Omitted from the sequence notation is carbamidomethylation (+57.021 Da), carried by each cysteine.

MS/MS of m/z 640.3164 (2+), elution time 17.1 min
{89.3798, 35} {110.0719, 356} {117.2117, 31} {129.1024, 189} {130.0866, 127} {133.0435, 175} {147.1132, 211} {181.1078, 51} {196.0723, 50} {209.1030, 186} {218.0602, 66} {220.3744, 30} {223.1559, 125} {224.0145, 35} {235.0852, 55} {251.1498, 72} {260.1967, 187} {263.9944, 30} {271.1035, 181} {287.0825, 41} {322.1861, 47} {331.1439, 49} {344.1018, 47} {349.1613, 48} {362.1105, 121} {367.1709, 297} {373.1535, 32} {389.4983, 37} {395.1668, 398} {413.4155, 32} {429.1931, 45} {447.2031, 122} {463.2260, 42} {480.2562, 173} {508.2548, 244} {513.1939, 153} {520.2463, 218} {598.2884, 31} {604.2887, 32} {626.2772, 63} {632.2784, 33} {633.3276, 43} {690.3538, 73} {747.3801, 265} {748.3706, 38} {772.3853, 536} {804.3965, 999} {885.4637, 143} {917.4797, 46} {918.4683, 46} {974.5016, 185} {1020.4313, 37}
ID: ADAHLPANDDIK
P(correct): 90%
Could also be: n/a
Calculated mass: 1278.6204 Da | Share of listed intensity explained: 46% | Cleavages seen: 5 of 11 | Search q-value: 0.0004 | Protein: Histidine--tRNA ligase, mitochondrial (SMACR_05873, A0A8S8ZJA7) | Organism: Sordaria macrospora | Observed mass: 1278.618 Da | Order taken from the database: A1-H4, P6-A7, N8-D10
Peak assignments:
{89.3798, 35}[n/a] {110.0719, 356}[Imm-H] {117.2117, 31}[n/a] {129.1024, 189}[y1-H2O] {130.0866, 127}[y1-NH3] {133.0435, 175}[n/a] {147.1132, 211}[y1] {181.1078, 51}[n/a] {196.0723, 50}[n/a] {209.1030, 186}[n/a] {218.0602, 66}[n/a] {220.3744, 30}[n/a] {223.1559, 125}[n/a] {224.0145, 35}[n/a] {235.0852, 55}[n/a] {251.1498, 72}[n/a] {260.1967, 187}[y2] {263.9944, 30}[n/a] {271.1035, 181}[n/a] {287.0825, 41}[n/a] {322.1861, 47}[AHL internal] {331.1439, 49}[n/a] {344.1018, 47}[n/a] {349.1613, 48}[n/a] {362.1105, 121}[n/a] {367.1709, 297}[a4] {373.1535, 32}[n/a] {389.4983, 37}[n/a] {395.1668, 398}[b4] {413.4155, 32}[n/a] {429.1931, 45}[n/a] {447.2031, 122}[n/a] {463.2260, 42}[n/a] {480.2562, 173}[a5] {508.2548, 244}[b5] {513.1939, 153}[PANDD internal] {520.2463, 218}[n/a] {598.2884, 31}[n/a] {604.2887, 32}[y5] {626.2772, 63}[PANDDI internal] {632.2784, 33}[n/a] {633.3276, 43}[n/a] {690.3538, 73}[n/a] {747.3801, 265}[n/a] {748.3706, 38}[n/a] {772.3853, 536}[y7] {804.3965, 999}[n/a] {885.4637, 143}[y8] {917.4797, 46}[n/a] {918.4683, 46}[n/a] {974.5016, 185}[n/a] {1020.4313, 37}[b10]

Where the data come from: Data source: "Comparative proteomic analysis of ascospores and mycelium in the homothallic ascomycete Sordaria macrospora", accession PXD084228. The sample originates from Sordaria macrospora. Sample details: genotype: wild type; medium: SWG medium. Digest: trypsin. The spectra come from Q Exactive HF, and fragmentation was by HCD.